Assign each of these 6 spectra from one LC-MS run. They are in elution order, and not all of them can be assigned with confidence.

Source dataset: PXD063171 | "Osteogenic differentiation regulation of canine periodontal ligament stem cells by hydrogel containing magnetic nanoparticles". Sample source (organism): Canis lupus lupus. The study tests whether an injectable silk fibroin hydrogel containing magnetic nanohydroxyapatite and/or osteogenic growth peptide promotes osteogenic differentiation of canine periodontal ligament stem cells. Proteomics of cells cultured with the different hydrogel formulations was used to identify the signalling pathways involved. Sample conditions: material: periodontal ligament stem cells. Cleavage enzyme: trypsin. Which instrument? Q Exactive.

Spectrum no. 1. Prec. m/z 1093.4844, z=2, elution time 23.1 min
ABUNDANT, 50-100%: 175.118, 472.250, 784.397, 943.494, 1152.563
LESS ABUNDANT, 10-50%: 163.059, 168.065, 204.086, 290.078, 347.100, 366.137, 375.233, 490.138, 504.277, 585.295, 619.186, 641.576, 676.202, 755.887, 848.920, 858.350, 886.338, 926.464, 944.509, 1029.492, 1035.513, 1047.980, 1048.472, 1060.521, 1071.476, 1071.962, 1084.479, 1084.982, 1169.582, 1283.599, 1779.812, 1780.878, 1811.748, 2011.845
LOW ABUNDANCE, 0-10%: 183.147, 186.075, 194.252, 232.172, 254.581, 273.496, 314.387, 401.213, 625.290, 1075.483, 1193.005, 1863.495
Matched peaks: 175.118 = y1, 375.233 = y3, 504.277 = y4, 943.494 = y8, 1169.582 = y10, 585.295 = y10^2+, 755.887 = y13^2+, 784.397 = y14^2+, 848.920 = y15^2+, 490.138 = b4, 619.186 = b5, 676.202 = b6, 886.338 = b8, 1811.748 = b16, 2011.845 = b18, 926.464 = y8-NH3, 1152.563 = y10-NH3, 1283.599 = y11-NH3, 1084.479 = p-H2O^2+, 1084.982 = p-NH3^2+, 290.078 = internal C[Carbamidomethyl]E, 347.100 = internal C[Carbamidomethyl]EG
Putative peptide: C[Pyro-carbamidomethyl]SVC[Carbamidomethyl]EGPIMPEPGREETVR
Estimated probability: 0.70
Lower-ranked matches: something unlisted (0.30)

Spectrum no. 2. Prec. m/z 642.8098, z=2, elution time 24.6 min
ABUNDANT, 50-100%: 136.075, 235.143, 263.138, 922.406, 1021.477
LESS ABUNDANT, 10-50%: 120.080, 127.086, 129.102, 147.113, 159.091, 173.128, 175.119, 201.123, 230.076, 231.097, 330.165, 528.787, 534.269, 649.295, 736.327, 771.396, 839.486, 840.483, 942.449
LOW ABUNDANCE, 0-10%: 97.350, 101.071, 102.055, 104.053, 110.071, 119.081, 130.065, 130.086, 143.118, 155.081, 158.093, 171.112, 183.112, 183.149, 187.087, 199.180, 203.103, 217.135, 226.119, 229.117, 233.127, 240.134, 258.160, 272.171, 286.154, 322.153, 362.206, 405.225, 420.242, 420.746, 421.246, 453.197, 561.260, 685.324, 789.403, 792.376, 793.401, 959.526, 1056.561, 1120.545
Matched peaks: 175.119 = y1, 405.225 = y3, 534.269 = y4, 649.295 = y5, 736.327 = y6, 922.406 = y7, 1021.477 = y8, 1120.545 = y9, 263.138 = b2, 362.206 = b3, 158.093 = y1-NH3, 453.197 = y7-NH3^2+, 235.143 = a2, 258.160 = internal VW-CO, 286.154 = internal VW, 102.055 = imm E, 104.053 = imm M, 136.075 = imm Y, 159.091 = imm W
Putative peptide: YVVWSDEMVR with an M+1 precursor
Estimated probability: 0.99
Theoretical neutral mass: 1282.6016 Da; Share of listed intensity explained: 59%

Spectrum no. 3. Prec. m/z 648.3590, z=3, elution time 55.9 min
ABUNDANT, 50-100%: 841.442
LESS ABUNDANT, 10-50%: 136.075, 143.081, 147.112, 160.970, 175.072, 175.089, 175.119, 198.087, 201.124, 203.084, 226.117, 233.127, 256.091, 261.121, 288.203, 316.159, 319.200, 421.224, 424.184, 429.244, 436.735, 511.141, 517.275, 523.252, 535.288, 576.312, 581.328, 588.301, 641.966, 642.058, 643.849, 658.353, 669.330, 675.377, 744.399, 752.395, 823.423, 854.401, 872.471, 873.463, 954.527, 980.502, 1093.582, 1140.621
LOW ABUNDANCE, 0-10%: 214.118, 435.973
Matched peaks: 147.112 = y1, 319.200 = y3, 581.328 = y5, 744.399 = y6, 841.442 = y7, 421.224 = y7^2+, 954.527 = y8, 1140.621 = y10, 316.159 = b3, 429.244 = b4, 576.312 = b5, 675.377 = b6, 201.124 = y4-NH3^2+, 823.423 = y7-H2O, 658.353 = b6-NH3, 436.735 = b8-H2O^2+, 233.127 = internal PY-CO, 261.121 = internal PY, 424.184 = internal PYY, 523.252 = internal PYYV, 136.075 = imm Y
Putative peptide: SK[Carbamyl]GIFVQSVLPYYVATK
Estimated probability: 0.65
Lower-ranked matches: [Carbamyl]-SKGIFVQSVLPYYVATK (0.25)
Too few site-determining ions to place the modification firmly.

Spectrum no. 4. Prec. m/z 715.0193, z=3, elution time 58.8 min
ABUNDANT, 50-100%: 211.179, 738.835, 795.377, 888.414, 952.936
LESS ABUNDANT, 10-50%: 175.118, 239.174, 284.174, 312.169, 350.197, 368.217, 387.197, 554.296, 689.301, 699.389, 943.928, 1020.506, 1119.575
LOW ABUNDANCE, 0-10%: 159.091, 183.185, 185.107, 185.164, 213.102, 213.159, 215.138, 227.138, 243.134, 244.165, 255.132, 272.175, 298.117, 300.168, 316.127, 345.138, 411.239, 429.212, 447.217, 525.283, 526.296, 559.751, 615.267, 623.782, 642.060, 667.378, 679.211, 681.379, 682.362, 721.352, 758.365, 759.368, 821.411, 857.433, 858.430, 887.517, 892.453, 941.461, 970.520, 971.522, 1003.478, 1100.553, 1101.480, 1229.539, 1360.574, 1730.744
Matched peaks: 175.118 = y1, 387.197 = y3, 699.389 = y6, 350.197 = y6^2+, 559.751 = y10^2+, 623.782 = y11^2+, 689.301 = y12^2+, 738.835 = y13^2+, 795.377 = y14^2+, 888.414 = y15^2+, 952.936 = y16^2+, 239.174 = b2, 368.217 = b3, 554.296 = b4, 667.378 = b5, 525.283 = y4-H2O, 681.379 = y6-H2O, 682.362 = y6-NH3, 1101.480 = y10-NH3, 615.267 = y11-NH3^2+, 1360.574 = y12-NH3, 943.928 = y16-H2O^2+, 211.179 = a2, 526.296 = a4, 185.164 = internal IV-CO, 213.159 = internal IV, 272.175 = internal WI-CO, 298.117 = internal EW-H2O, 300.168 = internal WI, 316.127 = internal EW, 429.212 = internal EWI, 159.091 = imm W
Putative peptide: [Delta:H(2)C(2)]-LVEWIVMQC[Carbamidomethyl]GSDVGRPDR
Estimated probability: 0.85
Lower-ranked matches: something unlisted (0.15)
Theoretical neutral mass: 2142.0350 Da; Share of listed intensity explained: 78%

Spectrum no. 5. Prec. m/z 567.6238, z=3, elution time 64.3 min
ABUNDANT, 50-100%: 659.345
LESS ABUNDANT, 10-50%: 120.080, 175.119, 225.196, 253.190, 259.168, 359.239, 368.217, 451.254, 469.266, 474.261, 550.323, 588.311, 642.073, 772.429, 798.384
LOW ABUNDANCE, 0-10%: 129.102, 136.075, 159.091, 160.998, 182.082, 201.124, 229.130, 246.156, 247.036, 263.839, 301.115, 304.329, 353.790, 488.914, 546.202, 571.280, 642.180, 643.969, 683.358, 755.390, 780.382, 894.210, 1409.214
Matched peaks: 175.119 = y1, 246.156 = y2, 359.239 = y3, 474.261 = y4, 588.311 = y5, 659.345 = y6, 772.429 = y7, 253.190 = b2, 368.217 = b3, 469.266 = b4, 683.358 = b6, 798.384 = b7, 229.130 = y2-NH3, 571.280 = y5-NH3, 451.254 = b4-H2O, 550.323 = b5-H2O, 780.382 = b7-H2O, 225.196 = a2, 201.124 = internal TV, 301.115 = internal AND
Putative peptide: [Delta:H(2)C(2)]-LLDTVDDMLANDIAR
Estimated probability: 0.90
Theoretical neutral mass: 1699.8451 Da; Share of listed intensity explained: 75%

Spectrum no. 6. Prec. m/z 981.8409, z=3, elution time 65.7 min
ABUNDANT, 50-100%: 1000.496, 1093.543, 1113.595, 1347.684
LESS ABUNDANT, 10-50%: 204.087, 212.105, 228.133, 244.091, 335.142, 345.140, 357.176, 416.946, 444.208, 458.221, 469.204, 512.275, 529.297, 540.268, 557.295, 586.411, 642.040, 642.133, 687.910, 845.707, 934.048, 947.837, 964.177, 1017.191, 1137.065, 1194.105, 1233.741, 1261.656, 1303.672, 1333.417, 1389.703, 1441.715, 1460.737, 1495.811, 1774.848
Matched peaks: 1000.496 = y8, 1113.595 = y9, 1347.684 = y11, 1093.543 = y19^2+, 1137.065 = y20^2+, 444.208 = b4, 557.295 = b5, 540.268 = b5-NH3, 529.297 = a5, 228.133 = internal NI, 244.091 = internal EN, 345.140 = internal TEN, 357.176 = internal ENI, 458.221 = internal TENI
Putative peptide: VTENIISPSPDDTLISFLPLAHMFER with an M+1 precursor
Estimated probability: 0.90
Theoretical neutral mass: 2941.4895 Da; Share of listed intensity explained: 56%